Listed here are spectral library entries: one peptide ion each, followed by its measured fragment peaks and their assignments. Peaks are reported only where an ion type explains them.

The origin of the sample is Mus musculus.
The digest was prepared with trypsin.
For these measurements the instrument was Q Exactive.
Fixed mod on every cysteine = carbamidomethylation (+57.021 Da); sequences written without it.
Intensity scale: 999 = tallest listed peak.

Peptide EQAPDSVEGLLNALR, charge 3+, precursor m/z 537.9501
102.055[649] a1, 158.092[168] y1-NH3, 175.119[697] y1
240.098[539] b2-H2O, 258.109[186] b2, 271.176[214] y2-NH3
282.108[470] int. PDS-H2O, 288.203[79] y2, 299.171[153] int. LNA
300.119[476] int. PDS, 300.156[155] int. EGL, 311.135[268] b3-H2O
329.145[196] b3, 342.215[71] y3-NH3, 359.241[217] y3
456.258[225] y4-NH3, 473.283[954] y4, 585.249[68] int. PDSVEG
586.366[999] y5, 610.246[135] b6-H2O, 628.255[152] b6
699.449[124] y6, 756.471[813] y7, 867.500[144] y8-H2O
885.517[457] y8
Confidence in the match: near certain

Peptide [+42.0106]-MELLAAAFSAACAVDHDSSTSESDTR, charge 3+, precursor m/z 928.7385
102.056[262] Imm-E, 104.053[50] Imm-M, 120.081[174] Imm-F
146.063[79] a1, 159.076[46] int. SA, 174.058[464] b1
175.119[242] y1, 214.119[69] int. AAA, 232.074[44] int. AC
276.167[710] y2, 303.100[999] b2, 388.189[86] a3
416.185[752] b3, 529.272[301] b4, 600.302[186] b5
671.339[70] b6, 882.374[63] y8, 948.384[44] y18^2+
969.414[200] y9, 1084.426[48] y10, 1092.945[46] y21^2+
1221.487[140] y11, 1318.494[47] y12-H2O, 1336.524[212] y12
Confidence in the match: near certain

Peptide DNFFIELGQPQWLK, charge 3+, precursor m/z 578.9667
101.071[371] Imm-Q, 102.055[237] Imm-E, 120.081[999] Imm-F
129.103[242] y1-H2O, 130.086[150] y1-NH3, 147.113[327] y1
158.092[38] int. GQ-CO, 159.091[64] Imm-W, 186.087[172] int. GQ
198.124[52] int. QP-CO, 202.082[125] a2, 212.067[52] b2-H2O
213.051[115] b2-NH3, 215.139[220] int. IE-CO, 226.118[750] int. QP
230.077[983] b2, 233.165[246] int. FI-CO, 243.134[152] int. IE
260.196[101] y2, 261.160[65] int. FI, 267.148[195] int. FF-CO
272.175[150] int. WL-CO, 283.139[45] int. GQP, 295.144[156] int. FF
299.171[59] int. LGQ, 300.171[54] int. WL, 336.197[116] y5^2+
349.149[135] a3, 360.116[54] b3-NH3, 377.145[509] b3
390.204[127] int. FIE, 412.197[432] int. PQW, 446.276[295] y3
507.186[125] b4-NH3, 524.213[174] b4, 525.283[160] int. PQWL
557.312[56] y4-NH3, 574.333[114] y4, 671.388[654] y5
856.461[41] y7
Confidence in the match: near certain